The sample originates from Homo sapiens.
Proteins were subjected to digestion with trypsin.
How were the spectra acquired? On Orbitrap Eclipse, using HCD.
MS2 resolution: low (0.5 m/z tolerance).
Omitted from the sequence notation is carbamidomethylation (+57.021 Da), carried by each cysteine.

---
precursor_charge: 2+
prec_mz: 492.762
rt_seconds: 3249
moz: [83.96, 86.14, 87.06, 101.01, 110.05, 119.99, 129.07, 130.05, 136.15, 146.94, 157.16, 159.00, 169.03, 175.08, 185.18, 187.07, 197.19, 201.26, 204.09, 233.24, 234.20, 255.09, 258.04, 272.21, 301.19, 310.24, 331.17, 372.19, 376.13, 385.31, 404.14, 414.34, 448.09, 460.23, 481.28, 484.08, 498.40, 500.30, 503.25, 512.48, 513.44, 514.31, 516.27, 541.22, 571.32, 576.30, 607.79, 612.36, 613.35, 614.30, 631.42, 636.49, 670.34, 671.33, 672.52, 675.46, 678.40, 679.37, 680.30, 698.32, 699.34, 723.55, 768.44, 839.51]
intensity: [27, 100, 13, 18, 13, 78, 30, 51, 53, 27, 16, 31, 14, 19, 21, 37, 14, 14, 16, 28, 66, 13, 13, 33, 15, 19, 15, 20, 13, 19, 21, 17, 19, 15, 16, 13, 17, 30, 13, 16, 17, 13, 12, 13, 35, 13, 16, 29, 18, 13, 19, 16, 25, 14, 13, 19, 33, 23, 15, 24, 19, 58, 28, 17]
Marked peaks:
101.01,a1
119.99,Imm-F
129.07,y1-H2O
136.15,Imm-Y
146.94,y1
258.04,b2
310.24,y2
414.34,b4
484.08,parent-H2O++
571.32,y5
670.34,y6
671.33,y6 M+1
675.46,b7
Peptide matches:
  KEGVGGFYK (0.80)
  NFSVNLYK (0.05)
Observed mass: 983.509 Da